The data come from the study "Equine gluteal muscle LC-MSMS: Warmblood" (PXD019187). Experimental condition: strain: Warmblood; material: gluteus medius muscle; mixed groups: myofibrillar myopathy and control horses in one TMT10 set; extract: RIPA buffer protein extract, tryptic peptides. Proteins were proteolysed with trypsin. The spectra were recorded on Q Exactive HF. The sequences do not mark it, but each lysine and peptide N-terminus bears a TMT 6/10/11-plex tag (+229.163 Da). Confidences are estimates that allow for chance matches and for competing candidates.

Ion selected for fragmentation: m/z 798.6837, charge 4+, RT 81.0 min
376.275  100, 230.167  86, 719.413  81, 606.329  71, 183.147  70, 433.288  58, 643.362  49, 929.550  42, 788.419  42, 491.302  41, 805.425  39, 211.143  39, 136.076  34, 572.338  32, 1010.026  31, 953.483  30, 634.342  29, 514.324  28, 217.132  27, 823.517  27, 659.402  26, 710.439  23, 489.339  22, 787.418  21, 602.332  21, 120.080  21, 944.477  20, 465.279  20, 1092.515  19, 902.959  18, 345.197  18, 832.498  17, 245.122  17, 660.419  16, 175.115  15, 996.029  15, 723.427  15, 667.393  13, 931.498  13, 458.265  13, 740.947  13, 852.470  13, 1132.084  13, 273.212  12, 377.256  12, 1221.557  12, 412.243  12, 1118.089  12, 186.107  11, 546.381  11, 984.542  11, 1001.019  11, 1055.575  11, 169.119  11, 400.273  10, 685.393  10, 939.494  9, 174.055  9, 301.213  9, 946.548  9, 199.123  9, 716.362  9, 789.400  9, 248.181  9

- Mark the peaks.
  - y1, 376.275
- y2, 491.302
- y3, 606.329
- y4, 719.413
- y5, 832.498
- y6, 929.550
- y6^2+, 465.279
- b1, 345.197
- b4, 643.362
- b8, 1092.515
- b9, 1221.557
- b12^2+, 902.959
- b13^2+, 953.483
- b14^2+, 1010.026
- b16^2+, 1132.084
- y10-H2O^2+, 685.393
- b5-H2O, 788.419
- b5-NH3, 789.400
- b13-H2O^2+, 944.477
- b14-H2O^2+, 1001.019
- int. LP-CO, 183.147
- int. LP, 211.143
- imm. F, 120.080
- imm. Y, 136.076

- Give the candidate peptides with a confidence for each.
    DINAYNGDEPKETLPFPIIDDK: 99%

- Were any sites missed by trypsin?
  Cleavage did not occur after K11; the total is 1.

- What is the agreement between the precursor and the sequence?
  From the calculated m/z, 798.6824, an error of +1.6 ppm follows.

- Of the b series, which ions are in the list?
  b1, b4, b8, b9, b12, b13, b14 and b16.